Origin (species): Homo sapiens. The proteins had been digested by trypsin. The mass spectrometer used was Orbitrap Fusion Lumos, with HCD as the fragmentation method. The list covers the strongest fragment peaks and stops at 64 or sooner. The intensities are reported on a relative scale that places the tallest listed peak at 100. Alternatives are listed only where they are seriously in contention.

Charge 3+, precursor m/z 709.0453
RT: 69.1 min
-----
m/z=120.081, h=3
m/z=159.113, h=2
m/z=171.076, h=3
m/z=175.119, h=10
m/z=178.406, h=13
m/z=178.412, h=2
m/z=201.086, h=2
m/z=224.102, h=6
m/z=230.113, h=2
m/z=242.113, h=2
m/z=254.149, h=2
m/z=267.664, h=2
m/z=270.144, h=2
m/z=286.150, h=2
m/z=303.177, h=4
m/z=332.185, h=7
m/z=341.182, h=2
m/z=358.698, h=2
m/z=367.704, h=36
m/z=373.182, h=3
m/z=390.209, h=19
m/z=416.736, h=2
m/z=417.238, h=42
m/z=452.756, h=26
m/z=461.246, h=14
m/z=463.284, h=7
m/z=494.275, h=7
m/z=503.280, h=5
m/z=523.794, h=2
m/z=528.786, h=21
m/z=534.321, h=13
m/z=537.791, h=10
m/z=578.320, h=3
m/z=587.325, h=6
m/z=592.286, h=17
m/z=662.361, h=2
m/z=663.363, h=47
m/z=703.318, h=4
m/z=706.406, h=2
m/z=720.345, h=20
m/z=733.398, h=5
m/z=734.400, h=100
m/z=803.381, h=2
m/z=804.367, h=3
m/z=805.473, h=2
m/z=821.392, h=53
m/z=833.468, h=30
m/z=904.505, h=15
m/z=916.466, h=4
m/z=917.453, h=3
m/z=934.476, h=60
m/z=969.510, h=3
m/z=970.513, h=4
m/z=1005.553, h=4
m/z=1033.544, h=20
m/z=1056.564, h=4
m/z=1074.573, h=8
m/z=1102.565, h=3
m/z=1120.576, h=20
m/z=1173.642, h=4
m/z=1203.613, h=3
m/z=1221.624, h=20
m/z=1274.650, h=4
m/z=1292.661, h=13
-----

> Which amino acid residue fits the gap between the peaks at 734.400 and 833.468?
Spacing 99.068 -> valine (V), residue mass 99.068.

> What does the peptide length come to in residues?
Length: 18 residues.

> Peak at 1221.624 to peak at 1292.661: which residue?
A difference of 71.037 is observed; it matches alanine (A), residue mass 71.037.

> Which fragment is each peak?
  175.12 y1 +R
  303.18 y2 +Q
  390.21 y3 +S
  461.25 y4 +A
  592.29 y5 +M
  720.35 y6 +Q
  821.39 y7 +T
  934.48 y8 +L
  1033.54 y9 +V
  1120.58 y10 +S
  1221.62 y11 +T
  1292.66 y12 +A
  463.28 b2 +[TMTpro]-SA
  534.32 b3 +A
  663.36 b4 +E
  734.40 b5 +A
  833.47 b6 +V
  904.51 b7 +A
  1005.55 b8 +T
  286.15 y2-NH3
  373.18 y3-NH3
  703.32 y6-NH3
  803.38 y7-H2O
  804.37 y7-NH3
  916.47 y8-H2O
  917.45 y8-NH3
  1102.57 y10-H2O
  1203.61 y11-H2O
  1274.65 y12-H2O
  1074.57 b9-H2O
  1173.64 b10-H2O
  706.41 a5
  805.47 a6
  201.09 internal AE
  230.11 internal TQ

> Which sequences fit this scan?
[TMTpro]-SAAEAVATSVLTQMASQR, 99%

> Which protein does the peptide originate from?
Cyclic AMP-dependent transcription factor ATF-7 (ATF7, P17544), residues 444 to 461.

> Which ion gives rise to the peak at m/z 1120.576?
The signal at m/z 1120.576 corresponds to y10, namely the last 10 residues (SVLTQMASQR), charge 1+.

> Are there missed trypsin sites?
None were missed.